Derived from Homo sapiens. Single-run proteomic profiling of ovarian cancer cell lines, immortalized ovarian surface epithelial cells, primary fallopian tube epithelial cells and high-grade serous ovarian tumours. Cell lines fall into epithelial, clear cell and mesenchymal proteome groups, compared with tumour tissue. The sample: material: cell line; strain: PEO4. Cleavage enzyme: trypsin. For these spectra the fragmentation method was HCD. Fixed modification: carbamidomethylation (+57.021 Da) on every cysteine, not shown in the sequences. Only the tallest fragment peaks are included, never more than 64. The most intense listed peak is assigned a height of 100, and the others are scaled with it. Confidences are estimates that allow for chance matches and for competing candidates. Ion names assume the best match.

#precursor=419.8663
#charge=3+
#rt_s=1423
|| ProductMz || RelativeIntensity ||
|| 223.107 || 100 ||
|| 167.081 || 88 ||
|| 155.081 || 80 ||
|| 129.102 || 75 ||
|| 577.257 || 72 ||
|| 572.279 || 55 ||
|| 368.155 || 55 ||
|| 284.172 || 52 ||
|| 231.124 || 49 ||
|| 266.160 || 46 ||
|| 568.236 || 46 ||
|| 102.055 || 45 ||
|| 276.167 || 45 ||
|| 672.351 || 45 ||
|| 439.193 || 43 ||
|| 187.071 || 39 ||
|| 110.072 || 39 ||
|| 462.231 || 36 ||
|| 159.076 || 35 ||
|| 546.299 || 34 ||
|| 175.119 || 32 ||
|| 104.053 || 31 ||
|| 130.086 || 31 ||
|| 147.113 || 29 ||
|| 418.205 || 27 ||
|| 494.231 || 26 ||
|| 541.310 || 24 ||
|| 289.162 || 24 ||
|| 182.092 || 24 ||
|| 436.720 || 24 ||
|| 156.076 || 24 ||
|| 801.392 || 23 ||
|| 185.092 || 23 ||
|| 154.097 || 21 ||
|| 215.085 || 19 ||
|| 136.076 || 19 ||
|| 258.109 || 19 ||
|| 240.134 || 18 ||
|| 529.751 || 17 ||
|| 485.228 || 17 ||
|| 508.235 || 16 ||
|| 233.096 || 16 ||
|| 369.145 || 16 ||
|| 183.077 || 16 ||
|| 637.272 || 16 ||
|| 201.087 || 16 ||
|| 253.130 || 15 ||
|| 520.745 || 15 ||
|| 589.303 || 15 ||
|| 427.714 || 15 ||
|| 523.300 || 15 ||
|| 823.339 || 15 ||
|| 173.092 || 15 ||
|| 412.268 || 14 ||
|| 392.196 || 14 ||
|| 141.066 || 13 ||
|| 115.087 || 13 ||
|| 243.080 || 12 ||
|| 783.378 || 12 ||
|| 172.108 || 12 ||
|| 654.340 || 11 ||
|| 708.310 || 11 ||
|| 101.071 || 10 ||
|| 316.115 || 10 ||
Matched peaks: y1 (147.113) | y2 (284.172) | y3 (412.268) | y4 (541.310) | y5 (672.351) | y6 (801.392) | y7^2+ (436.720) | y8^2+ (494.231) | y9^2+ (529.751) | y1-H2O (129.102) | y1-NH3 (130.086) | y2-H2O (266.160) | y4-H2O (523.300) | y5-H2O (654.340) | y6-H2O (783.378) | y6-H2O^2+ (392.196) | y7-H2O^2+ (427.714) | y8-H2O^2+ (485.228) | y9-H2O^2+ (520.745) | b2-H2O (182.092) | b2-NH3 (183.077) | b3-H2O (253.130) | b4-H2O (368.155) | b4-NH3 (369.145) | b5-H2O (439.193) | b6-H2O (568.236) | a1 (101.071) | a2 (172.108) | internal-AAD (258.109) | internal-DAE (316.115) | immonium E (102.055) | immonium M (104.053) | immonium H (110.072)
Potential peptides:
* QAADAEMEKHK: 99%
Chemical formula: C51H84N16O19S; Calculated monoisotopic mass: 1256.5819 Da; Precursor error: -3.9 ppm; Backbone bonds with an ion: 9 of 10; Taxon: Homo sapiens; Stretches of unproven order: Q1-A2